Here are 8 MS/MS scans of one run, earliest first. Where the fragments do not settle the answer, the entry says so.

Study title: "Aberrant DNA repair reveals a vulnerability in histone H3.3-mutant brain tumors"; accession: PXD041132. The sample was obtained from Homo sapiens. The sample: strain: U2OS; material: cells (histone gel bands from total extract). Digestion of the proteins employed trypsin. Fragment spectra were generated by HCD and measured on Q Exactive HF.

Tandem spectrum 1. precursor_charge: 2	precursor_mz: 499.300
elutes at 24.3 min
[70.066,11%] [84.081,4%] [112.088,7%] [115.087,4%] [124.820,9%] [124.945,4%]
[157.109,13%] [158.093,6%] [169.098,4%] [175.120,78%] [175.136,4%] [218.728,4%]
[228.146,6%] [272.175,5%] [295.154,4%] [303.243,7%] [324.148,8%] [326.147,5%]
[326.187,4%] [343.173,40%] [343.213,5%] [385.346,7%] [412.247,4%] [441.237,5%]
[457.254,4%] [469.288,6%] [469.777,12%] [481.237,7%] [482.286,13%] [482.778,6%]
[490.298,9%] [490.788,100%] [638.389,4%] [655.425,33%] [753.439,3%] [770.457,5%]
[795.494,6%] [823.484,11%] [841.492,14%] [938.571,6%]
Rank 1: RADK[Propionyl]KPAR
Certainty: tentative, 60%
Alternative assignments: RADKK[Propionyl]PAR - speculative, 25%
Too few site-determining ions to place the modification firmly.
Assignments for the first candidate:
m/z 70.066: imm(P)
m/z 84.081: imm(K-NH3)
m/z 112.088: imm(R-NH3)
m/z 157.109: y1-H2O
m/z 158.093: y1-NH3
m/z 169.098: internal-PA
m/z 175.120: y1
m/z 228.146: b2
m/z 326.147: b3-NH3
m/z 326.187: y3-NH3
m/z 343.173: b3
m/z 343.213: y3
m/z 412.247: b7^2
m/z 490.298: prec-H2O^2
m/z 490.788: prec-NH3^2
m/z 655.425: y5
m/z 770.457: y6
m/z 823.484: b7
m/z 841.492: y7

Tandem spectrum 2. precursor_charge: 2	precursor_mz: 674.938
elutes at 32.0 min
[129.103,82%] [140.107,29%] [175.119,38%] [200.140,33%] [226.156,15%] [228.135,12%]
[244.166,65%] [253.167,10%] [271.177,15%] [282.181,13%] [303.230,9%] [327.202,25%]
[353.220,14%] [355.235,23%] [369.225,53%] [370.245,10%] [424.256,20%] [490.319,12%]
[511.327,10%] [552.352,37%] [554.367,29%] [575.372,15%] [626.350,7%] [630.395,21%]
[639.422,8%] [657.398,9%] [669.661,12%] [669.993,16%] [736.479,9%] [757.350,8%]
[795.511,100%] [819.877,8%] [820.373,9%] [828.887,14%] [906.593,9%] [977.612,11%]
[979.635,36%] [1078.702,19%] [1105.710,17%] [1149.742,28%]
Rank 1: AKAVK[Propionyl]PK[Propionyl]AAKPK
Certainty: good, 90%
Alternative assignments: none found
Assignments:
m/z 129.103: y1-H2O
m/z 200.140: b2
m/z 226.156: y2-H2O
m/z 244.166: y2
m/z 253.167: b3-H2O
m/z 271.177: b3
m/z 282.181: internal-K[Propionyl]P
m/z 327.202: internal-K[Propionyl]AA
m/z 353.220: b4-NH3
m/z 355.235: y3-NH3
m/z 370.245: b4
m/z 424.256: internal-PK[Propionyl]AA
m/z 490.319: y8^2
m/z 552.352: internal-PK[Propionyl]AAK
m/z 554.367: b5
m/z 575.372: y10^2
m/z 639.422: y11^2
m/z 795.511: y7
m/z 977.612: b9
m/z 979.635: y8
m/z 1078.702: y9
m/z 1105.710: b10
m/z 1149.742: y10

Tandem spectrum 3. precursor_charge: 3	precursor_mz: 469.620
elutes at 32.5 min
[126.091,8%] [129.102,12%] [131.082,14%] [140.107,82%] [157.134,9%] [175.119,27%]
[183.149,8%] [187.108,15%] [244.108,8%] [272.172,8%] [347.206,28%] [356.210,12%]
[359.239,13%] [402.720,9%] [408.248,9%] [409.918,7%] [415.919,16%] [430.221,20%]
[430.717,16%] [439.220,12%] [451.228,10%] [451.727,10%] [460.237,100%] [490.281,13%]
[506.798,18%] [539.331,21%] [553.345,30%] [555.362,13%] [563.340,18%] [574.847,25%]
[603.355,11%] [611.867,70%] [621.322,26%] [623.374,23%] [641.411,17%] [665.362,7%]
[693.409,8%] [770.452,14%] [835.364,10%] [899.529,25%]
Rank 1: K[Propionyl]PLNKEGK[Propionyl]KPR
Certainty: tentative, 45%
Alternative assignments: K[Propionyl]PLNKEGKK[Propionyl]PR - tentative, 40%
Too few site-determining ions to place the modification firmly.
Assignments for the first candidate:
m/z 157.134: a1
m/z 175.119: y1
m/z 272.172: y2
m/z 408.248: y10^3
m/z 506.798: y8^2
m/z 563.340: y9^2
m/z 603.355: y10-NH3^2
m/z 611.867: y10^2
m/z 641.411: y5
m/z 770.452: y6

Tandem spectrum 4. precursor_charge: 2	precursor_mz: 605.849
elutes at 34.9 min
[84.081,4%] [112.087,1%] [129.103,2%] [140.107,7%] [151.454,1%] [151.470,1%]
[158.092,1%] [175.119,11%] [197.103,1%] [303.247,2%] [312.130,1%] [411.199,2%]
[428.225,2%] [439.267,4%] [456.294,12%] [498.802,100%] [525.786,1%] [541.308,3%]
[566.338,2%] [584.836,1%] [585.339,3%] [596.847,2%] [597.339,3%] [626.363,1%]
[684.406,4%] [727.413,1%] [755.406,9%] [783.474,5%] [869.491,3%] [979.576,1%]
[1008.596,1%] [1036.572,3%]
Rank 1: VDGRVVEPK[Propionyl]R
Certainty: good, 90%
Alternative assignments: none found
Assignments:
m/z 112.087: imm(R-NH3)
m/z 158.092: y1-NH3
m/z 175.119: y1
m/z 411.199: b4-NH3
m/z 428.225: b4
m/z 439.267: y3-NH3
m/z 456.294: y3
m/z 498.802: y8^2
m/z 585.339: y4
m/z 596.847: prec-H2O^2
m/z 597.339: prec-NH3^2
m/z 626.363: b6
m/z 684.406: y5
m/z 727.413: a7
m/z 755.406: b7
m/z 783.474: y6
m/z 979.576: y8-NH3
m/z 1036.572: b9

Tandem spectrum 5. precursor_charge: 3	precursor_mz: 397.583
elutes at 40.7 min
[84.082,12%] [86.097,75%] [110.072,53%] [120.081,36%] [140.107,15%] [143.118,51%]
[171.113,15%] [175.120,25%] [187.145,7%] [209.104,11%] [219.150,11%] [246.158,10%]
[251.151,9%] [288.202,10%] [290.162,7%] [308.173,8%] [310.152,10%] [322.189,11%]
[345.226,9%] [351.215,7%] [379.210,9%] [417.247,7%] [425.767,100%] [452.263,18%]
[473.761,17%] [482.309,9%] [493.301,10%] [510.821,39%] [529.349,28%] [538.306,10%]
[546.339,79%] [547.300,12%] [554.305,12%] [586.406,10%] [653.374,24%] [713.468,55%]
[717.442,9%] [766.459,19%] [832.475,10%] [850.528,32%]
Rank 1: VAGIHK[Propionyl]K[Propionyl]VAR
Certainty: good, 90%
Alternative assignments: none found
Assignments:
m/z 86.097: imm(L/I)
m/z 110.072: imm(H)
m/z 143.118: a2
m/z 171.113: b2
m/z 175.120: y1
m/z 246.158: y2
m/z 251.151: internal-IH
m/z 308.173: internal-GIH
m/z 322.189: internal-HK[Propionyl]
m/z 345.226: y3
m/z 379.210: internal-AGIH
m/z 425.767: y6^2
m/z 482.309: y7^2
m/z 510.821: y8^2
m/z 529.349: y4
m/z 546.339: y9^2
m/z 713.468: y5
m/z 850.528: y6

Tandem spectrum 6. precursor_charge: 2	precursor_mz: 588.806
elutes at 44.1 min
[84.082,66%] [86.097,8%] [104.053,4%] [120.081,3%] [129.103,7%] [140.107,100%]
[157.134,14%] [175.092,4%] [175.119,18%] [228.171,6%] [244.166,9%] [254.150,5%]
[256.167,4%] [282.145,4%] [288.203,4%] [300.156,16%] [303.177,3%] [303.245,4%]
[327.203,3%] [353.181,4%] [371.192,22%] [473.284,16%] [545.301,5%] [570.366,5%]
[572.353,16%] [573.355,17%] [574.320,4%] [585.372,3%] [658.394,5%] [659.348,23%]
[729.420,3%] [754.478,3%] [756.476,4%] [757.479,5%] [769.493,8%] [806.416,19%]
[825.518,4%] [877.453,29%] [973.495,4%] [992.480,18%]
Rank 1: K[Propionyl]DAFADAVQR
Certainty: fair, 80%
Alternative assignments: [Propionyl]-KDAFADAVQR - speculative, 10%
Too few site-determining ions to place the modification firmly.
Assignments for the first candidate:
m/z 120.081: imm(F)
m/z 157.134: a1
m/z 175.119: y1
m/z 282.145: b2-H2O
m/z 300.156: b2
m/z 303.177: y2
m/z 353.181: b3-H2O
m/z 371.192: b3
m/z 473.284: y4
m/z 659.348: y6
m/z 806.416: y7
m/z 877.453: y8
m/z 992.480: y9

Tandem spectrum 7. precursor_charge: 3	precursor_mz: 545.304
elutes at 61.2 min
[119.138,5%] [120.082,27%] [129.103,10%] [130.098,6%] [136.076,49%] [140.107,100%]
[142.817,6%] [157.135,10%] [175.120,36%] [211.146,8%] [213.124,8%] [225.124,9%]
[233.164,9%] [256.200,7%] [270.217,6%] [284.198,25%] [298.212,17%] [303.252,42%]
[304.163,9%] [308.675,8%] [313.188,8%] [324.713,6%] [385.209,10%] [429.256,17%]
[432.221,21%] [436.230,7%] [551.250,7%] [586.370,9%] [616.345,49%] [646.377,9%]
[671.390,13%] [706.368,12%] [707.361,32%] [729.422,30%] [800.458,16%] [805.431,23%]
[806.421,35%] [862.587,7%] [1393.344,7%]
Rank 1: IK[Propionyl]MLEYALK[Propionyl]QER
Certainty: good, 90%
Alternative assignments: none found
Assignments:
m/z 136.076: imm(Y)
m/z 175.120: y1
m/z 270.217: a2
m/z 298.212: b2
m/z 304.163: y2
m/z 308.675: y4^2
m/z 429.256: b3
m/z 432.221: y3
m/z 616.345: y4
m/z 671.390: b5
m/z 729.422: y5
m/z 800.458: y6

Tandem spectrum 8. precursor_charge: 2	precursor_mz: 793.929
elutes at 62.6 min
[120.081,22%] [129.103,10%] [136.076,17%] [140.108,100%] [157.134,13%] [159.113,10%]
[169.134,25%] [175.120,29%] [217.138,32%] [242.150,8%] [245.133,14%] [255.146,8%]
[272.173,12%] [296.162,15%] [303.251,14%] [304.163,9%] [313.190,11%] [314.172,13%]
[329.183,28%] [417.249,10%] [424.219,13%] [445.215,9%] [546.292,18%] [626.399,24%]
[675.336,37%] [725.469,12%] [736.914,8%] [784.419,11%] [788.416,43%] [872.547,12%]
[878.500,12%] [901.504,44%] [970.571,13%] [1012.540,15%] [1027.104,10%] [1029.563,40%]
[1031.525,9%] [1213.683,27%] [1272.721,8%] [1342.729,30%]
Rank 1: IMEK[Propionyl]QLLEELER
Certainty: good, 90%
Alternative assignments: none found
Assignments:
m/z 175.120: y1
m/z 217.138: a2
m/z 242.150: internal-QL
m/z 245.133: b2
m/z 296.162: internal-EK[Propionyl]-H2O
m/z 304.163: y2
m/z 313.190: internal-K[Propionyl]Q
m/z 314.172: internal-EK[Propionyl]
m/z 417.249: y3
m/z 445.215: internal-MEK[Propionyl]
m/z 546.292: y4
m/z 675.336: y5
m/z 788.416: y6
m/z 901.504: y7
m/z 1012.540: y8-NH3
m/z 1029.563: y8
m/z 1213.683: y9
m/z 1342.729: y10